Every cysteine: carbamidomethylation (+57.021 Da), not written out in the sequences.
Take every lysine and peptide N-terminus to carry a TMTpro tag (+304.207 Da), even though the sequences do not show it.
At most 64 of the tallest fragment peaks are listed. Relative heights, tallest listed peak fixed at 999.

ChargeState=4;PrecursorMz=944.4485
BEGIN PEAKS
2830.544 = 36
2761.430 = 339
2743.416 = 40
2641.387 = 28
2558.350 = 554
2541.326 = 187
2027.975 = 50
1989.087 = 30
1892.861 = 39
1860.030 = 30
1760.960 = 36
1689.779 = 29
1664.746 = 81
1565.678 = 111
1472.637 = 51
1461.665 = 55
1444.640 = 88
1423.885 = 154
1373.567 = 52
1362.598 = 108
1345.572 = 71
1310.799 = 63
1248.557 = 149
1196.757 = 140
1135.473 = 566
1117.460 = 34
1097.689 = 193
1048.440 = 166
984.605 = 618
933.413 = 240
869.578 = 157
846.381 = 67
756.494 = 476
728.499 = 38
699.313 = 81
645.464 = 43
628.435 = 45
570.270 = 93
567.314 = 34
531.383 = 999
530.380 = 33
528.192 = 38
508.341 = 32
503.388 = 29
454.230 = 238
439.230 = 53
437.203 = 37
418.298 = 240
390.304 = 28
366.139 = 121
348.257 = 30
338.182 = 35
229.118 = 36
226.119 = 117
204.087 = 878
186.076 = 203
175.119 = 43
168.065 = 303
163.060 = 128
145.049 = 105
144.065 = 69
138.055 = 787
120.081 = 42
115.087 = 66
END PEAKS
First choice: LLPQIDIVN(HexNAc2Hex5)ISDSFEMTYR
P(correct): 90%
Bond coverage: 18 of 18
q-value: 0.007
Residues the ladder does not order: none
Peak labels:
BEGIN PEAKS
2830.544 = 36 "unassigned"
2761.430 = 339 "Y1"
2743.416 = 40 "unassigned"
2641.387 = 28 "unassigned"
2558.350 = 554 "Y0"
2541.326 = 187 "unassigned"
2027.975 = 50 "y17"
1989.087 = 30 "b15"
1892.861 = 39 "unassigned"
1860.030 = 30 "b14"
1760.960 = 36 "unassigned"
1689.779 = 29 "y14"
1664.746 = 81 "unassigned"
1565.678 = 111 "unassigned"
1472.637 = 51 "unassigned"
1461.665 = 55 "y12"
1444.640 = 88 "y12-17"
1423.885 = 154 "b10"
1373.567 = 52 "unassigned"
1362.598 = 108 "y11"
1345.572 = 71 "y11-17"
1310.799 = 63 "b9"
1248.557 = 149 "y10"
1196.757 = 140 "b8"
1135.473 = 566 "y9"
1117.460 = 34 "y9-18"
1097.689 = 193 "b7"
1048.440 = 166 "y8"
984.605 = 618 "b6"
933.413 = 240 "y7"
869.578 = 157 "b5"
846.381 = 67 "y6"
756.494 = 476 "b4"
728.499 = 38 "a4"
699.313 = 81 "y5"
645.464 = 43 "unassigned"
628.435 = 45 "b3"
570.270 = 93 "y4"
567.314 = 34 "PQIDI internal"
531.383 = 999 "b2"
530.380 = 33 "unassigned"
528.192 = 38 "Hex2HexNAc oxonium"
508.341 = 32 "unassigned"
503.388 = 29 "a2"
454.230 = 238 "PQID internal"
439.230 = 53 "y3"
437.203 = 37 "unassigned"
418.298 = 240 "b1"
390.304 = 28 "a1"
366.139 = 121 "HexHexNAc oxonium"
348.257 = 30 "unassigned"
338.182 = 35 "y2"
229.118 = 36 "ID internal"
226.119 = 117 "PQ internal"
204.087 = 878 "HexNAc oxonium"
186.076 = 203 "HexNAc-H2O oxonium"
175.119 = 43 "y1"
168.065 = 303 "HexNAc-2H2O oxonium"
163.060 = 128 "unassigned"
145.049 = 105 "unassigned"
144.065 = 69 "HexNAc fragment oxonium"
138.055 = 787 "HexNAc fragment oxonium"
120.081 = 42 "Imm-F"
115.087 = 66 "unassigned"
END PEAKS

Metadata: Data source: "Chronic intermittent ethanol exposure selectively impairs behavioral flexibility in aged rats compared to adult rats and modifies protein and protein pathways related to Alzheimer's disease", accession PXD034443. The biological material was derived from Rattus norvegicus. The sample: material: hippocampus; time: aged (70 weeks old at start); tmt mix: ethanol gavage and water gavage rats; fraction: 8. Proteins were cut into peptides with trypsin. Run on Q Exactive HF.